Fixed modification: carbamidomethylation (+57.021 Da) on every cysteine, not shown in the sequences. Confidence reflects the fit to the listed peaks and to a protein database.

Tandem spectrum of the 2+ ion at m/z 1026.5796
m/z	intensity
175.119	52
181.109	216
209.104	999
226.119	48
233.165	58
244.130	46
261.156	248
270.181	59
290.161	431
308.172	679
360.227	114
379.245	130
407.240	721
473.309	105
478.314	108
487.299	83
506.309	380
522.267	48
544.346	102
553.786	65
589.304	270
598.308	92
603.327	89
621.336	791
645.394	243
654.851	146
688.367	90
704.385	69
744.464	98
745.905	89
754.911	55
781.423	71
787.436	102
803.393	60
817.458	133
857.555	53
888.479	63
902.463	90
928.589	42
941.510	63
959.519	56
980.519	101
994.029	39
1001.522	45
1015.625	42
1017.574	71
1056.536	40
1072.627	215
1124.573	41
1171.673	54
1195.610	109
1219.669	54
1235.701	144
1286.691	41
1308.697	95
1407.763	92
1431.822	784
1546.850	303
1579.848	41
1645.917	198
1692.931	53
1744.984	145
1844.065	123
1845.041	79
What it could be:
- HAVVVDPVYGSALVTALVNK (0.99)
Modified residues: none | Formula: C94H154N24O27 | Precursor mass error: +1.5 ppm | Intensity explained: 88% | Source protein: Small ribosomal subunit protein uS7 (rpsG, Q0RRS5) | Observed mass: 2051.145 Da
Identified fragments: {"261.156": "y2+", "360.227": "y3+", "473.309": "y4+", "544.346": "y5+", "645.394": "y6+", "744.464": "y7+", "857.555": "y8+", "928.589": "y9+", "1072.627": "y11+", "1235.701": "y12+", "1431.822": "y14+", "1546.850": "y15+", "1645.917": "y16+", "1744.984": "y17+", "1844.065": "y18+", "209.104": "b2+", "308.172": "b3+", "407.240": "b4+", "506.309": "b5+", "621.336": "b6+", "817.458": "b8+", "980.519": "b9+", "1124.573": "b11+", "1195.610": "b12+", "598.308": "b12++", "1308.697": "b13+", "654.851": "b13++", "1407.763": "b14+", "704.385": "b14++", "754.911": "b15++", "1579.848": "b16+", "1692.931": "b17+", "244.130": "y2-NH3+", "290.161": "b3-H2O+", "603.327": "b6-H2O+", "553.786": "b11-H2O++", "589.304": "b12-H2O++", "745.905": "b15-H2O++", "781.423": "b16-H2O++", "181.109": "a2+", "379.245": "a4+", "478.314": "a5+", "1017.574": "precursor-H2O++", "270.181": "internal AVV"}

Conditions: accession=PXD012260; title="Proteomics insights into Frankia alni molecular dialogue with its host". Sampled organism(s): Frankia alni ACN14a. Experimental condition: strain: ACN14a. Proteolysis was carried out with trypsin. Instrument | Q Exactive.